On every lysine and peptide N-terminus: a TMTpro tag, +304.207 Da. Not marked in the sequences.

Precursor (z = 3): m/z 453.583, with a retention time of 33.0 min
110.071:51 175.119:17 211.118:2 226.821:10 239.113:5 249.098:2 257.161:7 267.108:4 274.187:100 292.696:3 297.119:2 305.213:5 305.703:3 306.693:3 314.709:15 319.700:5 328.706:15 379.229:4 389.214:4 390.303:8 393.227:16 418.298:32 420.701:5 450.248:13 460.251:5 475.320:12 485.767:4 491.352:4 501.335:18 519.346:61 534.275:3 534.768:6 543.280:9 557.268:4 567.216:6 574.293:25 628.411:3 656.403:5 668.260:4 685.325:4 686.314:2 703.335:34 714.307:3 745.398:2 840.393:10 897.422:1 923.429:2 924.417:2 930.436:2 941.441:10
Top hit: LTHENADVR
Match probability: 0.99
Modifications: only the fixed ones; Molecular formula: C51[13C]7H96N16[15N]2O19; Calculated monoisotopic mass: 1357.7275 Da; Cleavages seen: 8 of 8; Source protein: Proline iminopeptidase (pip, Q6MHR0); Protein's organism: Bdellovibrio bacteriovorus; Precursor neutral mass: 1357.727 Da; Residues whose order the peaks leave open: none
Marked peaks: H immonium at 110.071; y1 at 175.119; internal TH-CO at 211.118; internal TH at 239.113; internal HE-H2O at 249.098; y2-NH3 at 257.161; internal HE at 267.108; y2 at 274.187; whole tag at 305.213; b3-H2O^2 at 319.700; b3^2 at 328.706; y3 at 389.214; a1 at 390.303; b4^2 at 393.227; b1 at 418.298; y7^2 at 420.701; b5^2 at 450.248; y4 at 460.251; b6^2 at 485.767; a2 at 491.352; b2-H2O at 501.335; b2 at 519.346; b7-H2O^2 at 534.275; b7-NH3^2 at 534.768; b7^2 at 543.280; y5-NH3 at 557.268; y5 at 574.293; a3 at 628.411; b3 at 656.403; y6-H2O at 685.325; y6-NH3 at 686.314; y6 at 703.335; y7 at 840.393; y8-H2O at 923.429; y8-NH3 at 924.417; y8 at 941.441

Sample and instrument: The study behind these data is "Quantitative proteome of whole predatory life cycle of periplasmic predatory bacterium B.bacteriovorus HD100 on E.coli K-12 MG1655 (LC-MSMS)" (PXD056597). Species: Bdellovibrio bacteriovorus HD100. Conditions of this sample: strain: HD100 and K-12 MG1655; material: cell pellet; genotype: wild type; medium: Ca/HEPES buffer. The sample was digested using trypsin. The spectra were recorded on Orbitrap Fusion Lumos.